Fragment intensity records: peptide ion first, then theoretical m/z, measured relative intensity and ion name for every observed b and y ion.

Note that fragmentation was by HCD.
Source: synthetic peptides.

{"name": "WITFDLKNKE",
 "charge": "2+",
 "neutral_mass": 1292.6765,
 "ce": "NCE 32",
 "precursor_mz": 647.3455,
 "ms2": [[148.060, 80, "y1"], [300.171, 280, "b2"], [390.198, 100, "y3"], [401.218, 90, "b3"], [497.764, 180, "y8++"], [518.293, 120, "y4"], [631.377, 170, "y5"], [746.404, 200, "y6"], [893.473, 200, "y7"], [994.520, 999, "y8"], [1107.604, 160, "y9"]]}

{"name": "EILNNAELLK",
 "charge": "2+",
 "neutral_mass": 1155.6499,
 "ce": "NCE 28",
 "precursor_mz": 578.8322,
 "ms2": [[147.113, 999, "y1"], [243.134, 226, "b2"], [260.197, 580, "y2"], [373.281, 64, "y3"], [457.769, 129, "y8++"], [502.324, 64, "y4"], [573.361, 145, "y5"], [655.341, 48, "b6"], [687.404, 242, "y6"], [801.446, 548, "y7"], [914.531, 596, "y8"], [1027.615, 48, "y9"]]}

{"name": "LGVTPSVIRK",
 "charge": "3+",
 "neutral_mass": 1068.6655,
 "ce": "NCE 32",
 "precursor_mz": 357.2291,
 "ms2": [[147.113, 110, "y1"], [171.113, 140, "b2"], [270.181, 50, "b3"], [350.229, 649, "y6++"], [371.229, 70, "b4"], [400.753, 70, "y7++"], [416.298, 220, "y3"], [515.366, 230, "y4"], [602.398, 699, "y5"], [699.451, 999, "y6"], [800.499, 120, "y7"]]}

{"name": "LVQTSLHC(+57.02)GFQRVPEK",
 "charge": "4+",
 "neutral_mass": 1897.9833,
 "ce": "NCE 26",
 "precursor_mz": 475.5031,
 "ms2": [[147.113, 285, "y1"], [213.160, 785, "b2"], [373.208, 214, "y3"], [419.877, 71, "y10+++"], [486.582, 143, "y12+++"], [520.265, 714, "y13+++"], [560.782, 357, "y9++"], [562.951, 999, "y14+++"], [584.966, 143, "b15+++"], [595.974, 571, "y15+++"], [629.311, 500, "y10++"], [685.854, 143, "y11++"], [729.370, 642, "y12++"], [779.893, 928, "y13++"], [843.923, 143, "y14++"]]}

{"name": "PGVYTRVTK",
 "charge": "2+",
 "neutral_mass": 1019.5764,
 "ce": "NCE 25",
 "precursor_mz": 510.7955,
 "ms2": [[147.113, 220, "y1"], [155.081, 500, "b2"], [248.160, 130, "y2"], [254.150, 509, "b3"], [347.229, 40, "y3"], [387.219, 20, "b7++"], [417.213, 90, "b4"], [433.758, 210, "y7++"], [437.743, 250, "b8++"], [462.269, 330, "y8++"], [503.330, 90, "y4"], [604.378, 360, "y5"], [674.362, 40, "b6"], [767.441, 999, "y6"], [773.430, 140, "b7"], [866.509, 330, "y7"], [874.478, 240, "b8"], [923.531, 619, "y8"]]}

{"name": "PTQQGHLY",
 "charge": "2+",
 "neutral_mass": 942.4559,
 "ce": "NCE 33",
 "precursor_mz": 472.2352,
 "ms2": [[182.081, 250, "y1"], [199.108, 360, "b2"], [295.165, 260, "y2"], [309.156, 160, "y5++"], [325.156, 999, "b6++"], [327.166, 70, "b3"], [373.185, 40, "y6++"], [381.698, 110, "b7++"], [423.709, 30, "y7++"], [432.224, 290, "y3"], [455.225, 70, "b4"], [489.246, 290, "y4"], [512.246, 150, "b5"], [617.304, 240, "y5"], [649.305, 789, "b6"], [745.363, 170, "y6"], [762.389, 40, "b7"], [846.410, 639, "y7"]]}

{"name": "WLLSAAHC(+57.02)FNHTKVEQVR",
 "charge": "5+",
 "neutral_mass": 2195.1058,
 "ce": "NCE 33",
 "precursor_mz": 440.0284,
 "ms2": [[175.119, 772, "y1"], [274.187, 318, "y2"], [332.858, 91, "y8+++"], [379.730, 91, "y6++"], [402.246, 295, "y3"], [498.783, 182, "y8++"], [518.925, 568, "y12+++"], [531.289, 477, "y4"], [542.604, 159, "y13+++"], [566.283, 295, "y14+++"], [595.293, 545, "y15+++"], [629.339, 204, "y10++"], [630.357, 999, "y5"], [709.354, 681, "y11++"], [758.452, 477, "y6"], [777.883, 227, "y12++"], [813.402, 91, "y13++"], [859.500, 227, "y7"]]}

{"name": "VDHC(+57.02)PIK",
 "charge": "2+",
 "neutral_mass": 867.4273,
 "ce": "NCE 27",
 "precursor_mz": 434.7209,
 "ms2": [[147.113, 589, "y1"], [215.103, 150, "b2"], [327.673, 999, "y5++"], [352.162, 200, "b3"], [357.250, 150, "y3"], [385.187, 519, "y6++"], [512.192, 250, "b4"], [517.280, 270, "y4"], [609.245, 70, "b5"], [654.339, 320, "y5"], [722.329, 190, "b6"], [769.366, 310, "y6"]]}

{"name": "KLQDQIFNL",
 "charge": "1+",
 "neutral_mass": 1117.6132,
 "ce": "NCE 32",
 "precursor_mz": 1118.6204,
 "ms2": [[242.186, 70, "b2"], [246.145, 40, "y2"], [370.245, 310, "b3"], [393.213, 60, "y3"], [485.272, 539, "b4"], [613.330, 380, "b5"], [634.356, 50, "y5"], [726.414, 999, "b6"], [873.483, 629, "b7"], [987.526, 350, "b8"]]}

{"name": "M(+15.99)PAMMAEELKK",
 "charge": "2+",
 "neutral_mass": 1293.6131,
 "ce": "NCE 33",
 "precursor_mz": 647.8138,
 "ms2": [[147.113, 859, "y1"], [245.095, 969, "b2"], [275.208, 559, "y2"], [316.133, 859, "b3"], [388.292, 350, "y3"], [447.173, 320, "b4"], [490.251, 130, "y8++"], [517.334, 250, "y4"], [525.770, 90, "y9++"], [574.296, 420, "y10++"], [578.214, 100, "b5"], [646.377, 220, "y5"], [649.251, 80, "b6"], [717.414, 669, "y6"], [778.293, 60, "b7"], [848.455, 999, "y7"], [907.336, 210, "b8"], [979.495, 979, "y8"], [1020.420, 50, "b9"], [1050.532, 689, "y9"], [1147.585, 400, "y10"]]}

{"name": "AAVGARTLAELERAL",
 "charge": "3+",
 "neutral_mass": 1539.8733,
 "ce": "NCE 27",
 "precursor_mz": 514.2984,
 "ms2": [[143.081, 140, "b2"], [242.150, 40, "b3"], [301.187, 20, "y5++"], [359.240, 20, "y3"], [488.283, 80, "y4"], [586.343, 20, "y10++"], [601.367, 100, "y5"], [621.862, 80, "y11++"], [627.357, 10, "b7"], [650.373, 999, "y12++"], [699.907, 769, "y13++"], [730.409, 60, "y6"], [735.425, 90, "y14++"], [740.441, 20, "b8"], [801.446, 50, "y7"], [811.478, 20, "b9"], [940.521, 20, "b10"]]}

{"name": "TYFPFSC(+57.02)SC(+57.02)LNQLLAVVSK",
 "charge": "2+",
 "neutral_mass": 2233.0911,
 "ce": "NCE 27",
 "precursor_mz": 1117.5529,
 "ms2": [[147.113, 40, "y1"], [234.145, 170, "y2"], [265.118, 300, "b2"], [333.213, 280, "y3"], [412.187, 80, "b3"], [432.282, 120, "y4"], [503.319, 140, "y5"], [509.239, 30, "b4"], [616.403, 110, "y6"], [729.487, 50, "y7"], [857.545, 40, "y8"], [911.963, 999, "y16++"], [971.588, 90, "y9"], [985.497, 380, "y17++"], [1084.672, 50, "y10"], [1244.703, 50, "y11"], [1331.735, 120, "y12"], [1491.766, 120, "y13"], [1578.798, 110, "y14"], [1822.919, 120, "y16"]]}

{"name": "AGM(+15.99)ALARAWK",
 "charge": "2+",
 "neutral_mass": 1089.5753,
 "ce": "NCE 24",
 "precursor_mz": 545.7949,
 "ms2": [[147.113, 666, "y1"], [276.101, 666, "b3"], [347.138, 333, "b4"], [481.766, 999, "y8++"], [510.276, 999, "y9++"], [631.367, 999, "y5"], [744.452, 666, "y6"], [758.398, 333, "b8"], [815.489, 666, "y7"], [944.477, 666, "b9"]]}

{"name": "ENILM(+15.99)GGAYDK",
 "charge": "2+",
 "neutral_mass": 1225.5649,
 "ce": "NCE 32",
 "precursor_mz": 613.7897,
 "ms2": [[147.113, 140, "y1"], [244.093, 979, "b2"], [262.140, 230, "y2"], [357.177, 290, "b3"], [379.163, 40, "y7++"], [425.203, 190, "y3"], [435.705, 160, "y8++"], [470.261, 30, "b4"], [492.247, 30, "y9++"], [553.262, 120, "y5"], [610.283, 999, "y6"], [617.296, 10, "b5"], [731.339, 20, "b7"], [757.319, 869, "y7"], [870.403, 709, "y8"], [983.487, 180, "y9"], [1097.530, 10, "y10"]]}